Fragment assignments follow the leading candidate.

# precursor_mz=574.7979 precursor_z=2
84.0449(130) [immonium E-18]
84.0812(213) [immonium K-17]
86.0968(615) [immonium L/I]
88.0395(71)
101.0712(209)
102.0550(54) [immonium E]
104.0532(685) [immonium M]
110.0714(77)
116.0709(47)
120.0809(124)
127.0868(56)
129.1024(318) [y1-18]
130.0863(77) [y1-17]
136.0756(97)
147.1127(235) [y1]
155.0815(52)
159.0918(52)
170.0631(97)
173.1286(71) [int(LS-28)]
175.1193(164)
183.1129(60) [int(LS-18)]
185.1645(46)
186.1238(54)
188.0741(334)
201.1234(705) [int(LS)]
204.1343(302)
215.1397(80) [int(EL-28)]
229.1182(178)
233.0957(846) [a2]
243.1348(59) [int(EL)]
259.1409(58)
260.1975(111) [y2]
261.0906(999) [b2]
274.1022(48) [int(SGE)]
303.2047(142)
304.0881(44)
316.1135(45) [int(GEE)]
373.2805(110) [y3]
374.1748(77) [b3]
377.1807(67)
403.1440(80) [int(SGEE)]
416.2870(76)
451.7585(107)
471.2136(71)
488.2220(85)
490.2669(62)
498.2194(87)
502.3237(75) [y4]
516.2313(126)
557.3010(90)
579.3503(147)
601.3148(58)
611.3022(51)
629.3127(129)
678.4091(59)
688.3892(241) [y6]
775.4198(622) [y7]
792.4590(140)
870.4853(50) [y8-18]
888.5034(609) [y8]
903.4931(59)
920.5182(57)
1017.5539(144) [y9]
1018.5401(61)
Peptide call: MELSGEELLK (99%)
PTMs: none
Theoretical neutral mass: 1147.5795 Da
Matched intensity: 66%
Cleavages seen: 8 of 9
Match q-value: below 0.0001
Stretches of unproven order: G5-E6

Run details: The origin of the sample is Maribacter sp. MAR_2009_72. Proteins were digested with trypsin. The mass spectrometer used was Q Exactive HF, with HCD as the fragmentation method.